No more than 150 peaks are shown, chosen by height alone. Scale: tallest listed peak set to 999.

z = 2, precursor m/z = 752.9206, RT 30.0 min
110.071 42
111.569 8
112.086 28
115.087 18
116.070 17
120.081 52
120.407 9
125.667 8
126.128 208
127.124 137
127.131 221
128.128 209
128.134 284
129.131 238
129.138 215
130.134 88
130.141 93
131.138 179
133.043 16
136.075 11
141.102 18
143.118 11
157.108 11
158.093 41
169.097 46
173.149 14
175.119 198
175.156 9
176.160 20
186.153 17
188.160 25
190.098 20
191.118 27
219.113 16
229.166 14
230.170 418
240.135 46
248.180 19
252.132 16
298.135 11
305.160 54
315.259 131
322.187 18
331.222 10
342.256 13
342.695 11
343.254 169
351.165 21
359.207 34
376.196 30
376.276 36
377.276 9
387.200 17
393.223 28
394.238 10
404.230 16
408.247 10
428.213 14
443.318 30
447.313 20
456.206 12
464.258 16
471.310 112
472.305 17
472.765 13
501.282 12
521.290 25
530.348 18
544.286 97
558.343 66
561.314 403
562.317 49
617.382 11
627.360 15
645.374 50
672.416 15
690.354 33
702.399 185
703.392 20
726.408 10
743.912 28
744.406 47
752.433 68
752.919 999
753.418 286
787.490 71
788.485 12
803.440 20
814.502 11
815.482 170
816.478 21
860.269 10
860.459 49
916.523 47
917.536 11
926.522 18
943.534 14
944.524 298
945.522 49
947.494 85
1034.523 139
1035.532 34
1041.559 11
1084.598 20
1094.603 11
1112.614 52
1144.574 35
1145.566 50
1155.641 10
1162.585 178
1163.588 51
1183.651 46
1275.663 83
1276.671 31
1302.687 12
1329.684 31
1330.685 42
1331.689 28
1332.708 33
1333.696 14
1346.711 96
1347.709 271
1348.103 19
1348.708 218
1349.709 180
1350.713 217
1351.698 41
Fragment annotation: 175.119 y1, 322.187 y2, 393.223 y3, 464.258 y4, 561.314 y5, 690.354 y6, 803.440 y7, 860.459 y8, 947.494 y9, 1034.523 y10, 1162.585 y11, 343.254 b1, 471.310 b2, 558.343 b3, 645.374 b4, 702.399 b5, 815.482 b6, 944.524 b7, 1112.614 b9, 1183.651 b10, 157.108 y1-H2O, 158.093 y1-NH3, 305.160 y2-NH3, 376.196 y3-NH3, 544.286 y5-NH3, 1144.574 y11-H2O, 1145.566 y11-NH3, 627.360 b4-H2O, 926.522 b7-H2O, 1094.603 b9-H2O, 315.259 a1, 443.318 a2, 530.348 a3, 617.382 a4, 787.490 a6, 916.523 a7, 743.912 p-H2O^2, 744.406 p-NH3^2, 752.919 p^2, 141.102 PA-CO internal, 169.097 PA internal, 191.118 AF-CO internal, 219.113 AF internal, 240.135 PAA internal, 387.200 PAAF internal, 112.086 imm. R-NH3, 120.081 imm. F, 230.170 intact tag, 126.128 tag reporter, 127.124 tag reporter, 127.131 tag reporter, 128.128 tag reporter, 128.134 tag reporter, 129.131 tag reporter, 129.138 tag reporter, 130.134 tag reporter, 130.141 tag reporter, 131.138 tag reporter, 562.317 y5 13C, 753.418 p^2 13C, 816.478 b6 13C, 945.522 b7 13C, 1035.532 y10 13C, 1163.588 y11 13C
Candidate peptides:
1. [TMT6plex]-LQSSGIQ[Deamidated]PAAFR, 99%
Modifications: a TMT 6/10/11-plex tag on the N-terminus and deamidation on Q7
Calculated mass: 1503.8248 Da
Matched intensity: 77%
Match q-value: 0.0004
Source protein: Opticin (OPTC, Q9UBM4)
Residues: 233-244
Species: Homo sapiens
Precursor neutral mass: 1503.827 Da
Order taken from the database: none

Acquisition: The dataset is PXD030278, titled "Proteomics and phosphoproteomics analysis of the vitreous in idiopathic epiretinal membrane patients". The sample was prepared from Homo sapiens. Recorded for this sample: material: vitreous humor. Protein cleavage by trypsin. Fragmentation: HCD; instrument: Orbitrap Exploris 480.